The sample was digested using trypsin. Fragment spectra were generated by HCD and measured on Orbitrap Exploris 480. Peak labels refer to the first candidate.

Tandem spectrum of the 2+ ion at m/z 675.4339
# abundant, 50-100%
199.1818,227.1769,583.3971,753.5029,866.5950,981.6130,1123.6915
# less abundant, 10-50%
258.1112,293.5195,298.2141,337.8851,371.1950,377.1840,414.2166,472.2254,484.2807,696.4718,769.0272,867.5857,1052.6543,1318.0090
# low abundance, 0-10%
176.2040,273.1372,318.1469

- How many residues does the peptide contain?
  A total of 13 residues.

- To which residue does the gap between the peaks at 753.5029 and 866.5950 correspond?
  It works out to 113.0921, which fits leucine or isoleucine (L/I) (residue mass 113.0841).

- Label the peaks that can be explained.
  m/z 199.1818: a2
m/z 227.1769: b2
m/z 258.1112: internal AAD
m/z 298.2141: b3
m/z 371.1950: internal IAAD
m/z 484.2807: b5
m/z 583.3971: y5
m/z 753.5029: y7
m/z 866.5950: y8
m/z 981.6130: y9
m/z 1052.6543: y10
m/z 1123.6915: y11

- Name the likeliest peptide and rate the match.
  LIAADLGLPLVVR
How sure: secure, 99%
Not ruled out: none close

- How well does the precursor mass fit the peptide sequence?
  The theoretical value, m/z 675.4294, yields a relative error of +6.7 ppm.

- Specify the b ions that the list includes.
  b2, b3 and b5.